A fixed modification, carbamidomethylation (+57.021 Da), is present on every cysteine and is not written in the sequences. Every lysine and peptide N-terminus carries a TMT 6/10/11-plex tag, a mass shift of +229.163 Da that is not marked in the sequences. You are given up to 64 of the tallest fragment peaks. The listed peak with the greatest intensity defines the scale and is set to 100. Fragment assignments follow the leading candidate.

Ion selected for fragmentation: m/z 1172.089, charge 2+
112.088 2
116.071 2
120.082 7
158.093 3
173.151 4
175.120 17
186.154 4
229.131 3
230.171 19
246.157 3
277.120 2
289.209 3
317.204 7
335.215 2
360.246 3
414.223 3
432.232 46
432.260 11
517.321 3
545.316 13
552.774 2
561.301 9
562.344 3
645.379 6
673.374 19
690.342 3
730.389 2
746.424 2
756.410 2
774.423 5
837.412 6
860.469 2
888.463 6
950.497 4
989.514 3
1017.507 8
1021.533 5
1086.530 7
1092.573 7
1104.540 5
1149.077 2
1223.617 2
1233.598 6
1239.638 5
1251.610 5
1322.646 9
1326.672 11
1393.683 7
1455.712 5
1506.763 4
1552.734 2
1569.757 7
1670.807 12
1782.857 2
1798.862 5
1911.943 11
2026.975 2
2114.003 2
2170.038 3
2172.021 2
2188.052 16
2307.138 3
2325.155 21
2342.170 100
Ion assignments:
ion	m/z
y1	175.120
y2	246.157
y4	432.260
y5	561.301
y6	690.342
y7	837.412
y8	950.497
y9	1021.533
y10	1092.573
y11	1239.638
y12	1326.672
y13	1455.712
y14	1569.757
y15	1670.807
y16	1798.862
y18	2026.975
b1	317.204
b2	432.232
b3	545.316
b4	673.374
b5	774.423
b6	888.463
b7	1017.507
b8	1104.540
b9	1251.610
b10	1322.646
b11	1393.683
b12	1506.763
y1-NH3	158.093
y2-NH3	229.131
y14-NH3	1552.734
b2-H2O	414.223
b5-H2O	756.410
b8-H2O	1086.530
b9-H2O	1233.598
a1	289.209
a3	517.321
a4	645.379
a5	746.424
a6	860.469
a7	989.514
a9	1223.617
internal-FE	277.120
imm. R-NH3	112.088
imm. F	120.082
whole tag	230.171
Putative IDs:
1. SDLQTNESFAALFEESVAR (confident)
Formula: C99[13C]4H160N25[15N]O36
Calculated mass: 2342.1593 Da
Bond coverage: 17 of 18
Observed mass: 2342.163 Da

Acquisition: The origin of the sample is Cupriavidus necator H16. The study examines how Cupriavidus necator H16 responds to nitrogen limitation, which induces PHA bioplastic production. Cells were grown 48 h in minimal gluconate medium with full or limited ammonium. They were compared by expression proteomics and by TMT-labelled thermal proteome profiling of intact cells across a heat gradient. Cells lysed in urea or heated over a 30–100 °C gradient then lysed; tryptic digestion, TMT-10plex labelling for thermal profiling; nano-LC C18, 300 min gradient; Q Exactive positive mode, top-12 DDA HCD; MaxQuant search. Sample conditions: strain: H16; material: cells. Protein cleavage by trypsin. The mass spectrometer was Q Exactive. These are deconvoluted peaks, so an ion of higher charge, the precursor included, can appear at its 1+ m/z.